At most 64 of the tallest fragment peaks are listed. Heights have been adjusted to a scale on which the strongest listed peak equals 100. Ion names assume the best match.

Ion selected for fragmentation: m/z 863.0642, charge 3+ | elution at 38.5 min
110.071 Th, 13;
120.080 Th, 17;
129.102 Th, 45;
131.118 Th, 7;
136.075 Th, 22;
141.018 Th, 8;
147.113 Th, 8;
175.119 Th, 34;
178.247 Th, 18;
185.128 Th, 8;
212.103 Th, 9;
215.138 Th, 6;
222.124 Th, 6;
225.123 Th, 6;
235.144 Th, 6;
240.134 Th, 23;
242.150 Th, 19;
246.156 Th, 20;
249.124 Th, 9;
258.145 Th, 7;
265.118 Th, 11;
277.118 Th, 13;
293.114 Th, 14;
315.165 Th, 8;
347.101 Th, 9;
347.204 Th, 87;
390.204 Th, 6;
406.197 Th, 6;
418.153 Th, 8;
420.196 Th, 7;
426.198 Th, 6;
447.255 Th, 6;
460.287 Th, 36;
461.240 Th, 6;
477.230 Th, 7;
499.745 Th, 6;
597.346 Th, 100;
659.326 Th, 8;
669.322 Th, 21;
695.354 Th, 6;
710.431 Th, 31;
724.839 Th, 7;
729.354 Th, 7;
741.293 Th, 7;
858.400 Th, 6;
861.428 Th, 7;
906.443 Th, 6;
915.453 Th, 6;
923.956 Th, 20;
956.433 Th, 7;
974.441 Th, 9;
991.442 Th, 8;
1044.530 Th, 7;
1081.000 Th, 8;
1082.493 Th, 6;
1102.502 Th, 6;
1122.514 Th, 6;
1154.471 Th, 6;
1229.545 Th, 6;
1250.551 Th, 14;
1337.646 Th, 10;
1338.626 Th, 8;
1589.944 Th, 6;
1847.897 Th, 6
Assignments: [(175.119, "y1 +R"), (246.156, "y2 +A"), (347.204, "y3 +T"), (460.287, "y4 +I"), (597.346, "y5 +H"), (710.431, "y6 +I"), (861.428, "y7 +C(+47.98)"), (499.745, "y8(2+) +H"), (1337.646, "y11 +PNQ"), (669.322, "y11(2+)"), (258.145, "b2 +EK"), (315.165, "b3 +G"), (974.441, "b8"), (1250.551, "b10 +FE"), (724.839, "y12-18(2+)"), (240.134, "b2-18"), (426.198, "b4-18"), (956.433, "b8-18"), (185.128, "internal AI"), (212.103, "internal PN"), (215.138, "internal IT"), (249.124, "internal FE-28"), (277.118, "internal FE"), (347.101, "internal GEC(+57.02)"), (390.204, "internal IFE"), (418.153, "internal C(+57.02)WA"), (461.240, "internal AIFE"), (741.293, "internal PNQHC(+47.98)I"), (110.071, "imm. H"), (120.080, "imm. F")]
Ranking:
* EKGEC(+57.02)WAIFEPNQHC(+47.98)IHITAR (90%)
Modified residues: carbamidomethylation on C5 and trioxidation on C15 | Elemental formula: C111H167N33O35S2 | Calculated monoisotopic mass: 2586.1744 Da | Mass error: -1.4 ppm | Matched intensity: 62% | Observed mass: 2586.171 Da

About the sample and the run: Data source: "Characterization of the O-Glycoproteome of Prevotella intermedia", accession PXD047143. Organism(s): Prevotella intermedia ATCC 25611 = DSM 20706. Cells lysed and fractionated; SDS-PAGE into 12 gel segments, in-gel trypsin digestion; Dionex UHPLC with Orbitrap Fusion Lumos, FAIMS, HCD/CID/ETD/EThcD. Sample details: strain: ATCC 25611. Enzymatic digestion was performed using trypsin. Tandem mass spectra were obtained on Orbitrap Fusion Lumos.